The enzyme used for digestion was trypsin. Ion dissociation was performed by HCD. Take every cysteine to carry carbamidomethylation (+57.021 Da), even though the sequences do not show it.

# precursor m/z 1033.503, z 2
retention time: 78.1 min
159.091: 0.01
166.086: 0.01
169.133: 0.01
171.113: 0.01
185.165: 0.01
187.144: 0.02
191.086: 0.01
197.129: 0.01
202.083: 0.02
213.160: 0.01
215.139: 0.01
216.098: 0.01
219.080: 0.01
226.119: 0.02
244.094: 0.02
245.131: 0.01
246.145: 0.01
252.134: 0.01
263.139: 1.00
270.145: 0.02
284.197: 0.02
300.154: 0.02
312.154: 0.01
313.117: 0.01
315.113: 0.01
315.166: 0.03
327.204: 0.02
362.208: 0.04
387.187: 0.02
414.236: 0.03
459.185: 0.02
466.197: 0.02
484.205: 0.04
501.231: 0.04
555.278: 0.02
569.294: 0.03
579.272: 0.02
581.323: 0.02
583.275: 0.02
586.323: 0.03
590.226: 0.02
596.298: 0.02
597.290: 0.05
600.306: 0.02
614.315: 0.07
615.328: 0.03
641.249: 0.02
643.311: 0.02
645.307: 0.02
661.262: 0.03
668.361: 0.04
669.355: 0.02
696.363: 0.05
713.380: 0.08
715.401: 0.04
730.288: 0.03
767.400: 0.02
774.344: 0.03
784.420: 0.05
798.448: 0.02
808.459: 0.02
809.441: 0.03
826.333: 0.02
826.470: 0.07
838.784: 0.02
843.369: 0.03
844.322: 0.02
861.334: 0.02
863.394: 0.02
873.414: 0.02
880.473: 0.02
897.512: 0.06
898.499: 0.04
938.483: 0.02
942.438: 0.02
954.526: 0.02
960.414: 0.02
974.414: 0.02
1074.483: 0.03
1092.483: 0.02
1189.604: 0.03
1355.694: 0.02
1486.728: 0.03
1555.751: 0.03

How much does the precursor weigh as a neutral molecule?
In daltons, 2064.991, from (m/z − 1.00728) × 2.

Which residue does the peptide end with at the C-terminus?
That is phenylalanine (F).

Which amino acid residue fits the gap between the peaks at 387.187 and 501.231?
Taking the difference yields 114.044, in agreement with asparagine (N), residue mass 114.043.

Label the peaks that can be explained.
- y1+, 166.09
- y2+, 263.14
- y3+, 362.21
- b2+, 171.11
- b3+, 300.15
- b4+, 387.19
- b5+, 501.23
- b6+, 614.32
- b7+, 713.38
- b8+, 826.47
- b9+, 897.51
- b10+, 954.53
- b15+, 1486.73
- y2-H2O+, 245.13
- b5-NH3+, 484.21
- b6-NH3+, 597.29
- b7-NH3+, 696.36
- b8-H2O+, 808.46
- b8-NH3+, 809.44
- b9-NH3+, 880.47
- b16-H2O+, 1555.75
- a6+, 586.32
- internal VP-CO, 169.13
- internal IV-CO, 185.17
- internal MS-CO, 191.09
- internal VP, 197.13
- internal SN, 202.08
- internal IV, 213.16
- internal GGT, 216.10
- internal MS, 219.08
- internal EN, 244.09
- internal VLA, 284.20
- internal SNI, 315.17
- internal NIV, 327.20
- internal SNIV, 414.24

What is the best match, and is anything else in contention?
  LGESNIVLAGGTENMSMVPF (almost certain)

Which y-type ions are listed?
y1, y2 and y3.